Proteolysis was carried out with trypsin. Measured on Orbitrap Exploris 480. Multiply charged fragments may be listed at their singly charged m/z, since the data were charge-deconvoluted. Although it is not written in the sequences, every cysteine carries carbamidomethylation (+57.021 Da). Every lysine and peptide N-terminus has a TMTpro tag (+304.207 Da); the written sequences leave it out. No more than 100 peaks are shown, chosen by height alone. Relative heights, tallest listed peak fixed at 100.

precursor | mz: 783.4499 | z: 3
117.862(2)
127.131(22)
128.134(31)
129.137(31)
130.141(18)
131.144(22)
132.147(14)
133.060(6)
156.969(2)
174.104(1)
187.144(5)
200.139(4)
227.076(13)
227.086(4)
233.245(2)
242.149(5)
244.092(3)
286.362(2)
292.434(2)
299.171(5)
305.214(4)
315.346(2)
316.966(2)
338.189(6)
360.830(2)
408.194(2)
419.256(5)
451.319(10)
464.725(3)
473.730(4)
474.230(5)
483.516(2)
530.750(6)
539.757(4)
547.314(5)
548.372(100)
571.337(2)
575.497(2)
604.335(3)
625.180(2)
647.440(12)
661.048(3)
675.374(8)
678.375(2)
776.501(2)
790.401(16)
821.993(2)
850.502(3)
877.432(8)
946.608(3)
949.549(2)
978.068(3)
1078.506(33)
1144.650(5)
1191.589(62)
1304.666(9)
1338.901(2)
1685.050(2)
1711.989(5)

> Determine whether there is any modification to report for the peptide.
Negative.

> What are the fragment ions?
- 127.13: reporter
- 128.13: reporter
- 129.14: reporter
- 130.14: reporter
- 131.14: reporter
- 132.15: reporter
- 242.15: int. IQ
- 244.09: int. GAD
- 299.17: int. GIQ
- 305.21: whole tag
- 419.26: b1
- 451.32: y1
- 547.31: b2
- 548.37: y2
- 604.34: b3
- 647.44: y3
- 675.37: b4
- 790.40: b5
- 877.43: b6
- 1078.51: b8
- 1191.59: b9
- 1304.67: b10

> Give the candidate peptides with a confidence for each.
NQGADSSNILVGIQVPK - confident

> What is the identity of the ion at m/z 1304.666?
Assignment for m/z 1304.666: b10, i.e. the first 10 residues (NQGADSSNIL), charge 1+.

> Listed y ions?
y1, y2 and y3.